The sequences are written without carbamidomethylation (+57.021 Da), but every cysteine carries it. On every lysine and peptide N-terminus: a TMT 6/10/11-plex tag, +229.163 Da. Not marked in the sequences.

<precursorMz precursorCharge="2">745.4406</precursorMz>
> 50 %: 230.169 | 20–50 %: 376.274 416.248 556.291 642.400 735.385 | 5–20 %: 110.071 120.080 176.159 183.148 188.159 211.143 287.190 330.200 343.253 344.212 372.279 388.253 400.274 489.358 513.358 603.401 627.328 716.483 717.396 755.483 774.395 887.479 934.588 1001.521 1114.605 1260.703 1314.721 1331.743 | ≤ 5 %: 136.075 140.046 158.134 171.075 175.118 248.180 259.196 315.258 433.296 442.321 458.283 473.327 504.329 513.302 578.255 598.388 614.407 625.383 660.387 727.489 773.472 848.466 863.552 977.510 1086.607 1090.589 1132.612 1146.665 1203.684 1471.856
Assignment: GGPDAFINIK
Confidence: 99%
Lower-ranked matches: none in contention
Modifications: only the fixed ones; Elemental formula: C63[13C]8H114N14[15N]2O18; Monoisotopic mass: 1488.8706 Da; Precursor error: -2.7 ppm; Explained intensity: 46%; Cleavages seen: 8 of 9; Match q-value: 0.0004; Residues whose order the peaks leave open: P3-D4
Labelled peaks: 120.08 immonium F; 230.17 cleaved tag; 259.20 a(1); 287.19 b(1); 344.21 b(2); 376.27 y(1); 489.36 y(2); 556.29 b(4); 603.40 y(3); 627.33 b(5); 716.48 y(4); 774.40 b(6); 863.55 y(5); 887.48 b(7); 934.59 y(6); 1001.52 b(8); 1086.61 a(9); 1114.61 b(9); 1146.67 y(8); 1203.68 y(9)

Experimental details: The sample was prepared from Nematostella vectensis. The sample: material: decellularized mesoglea (extracellular matrix). The sample was digested using trypsin. MS/MS acquired on Q Exactive.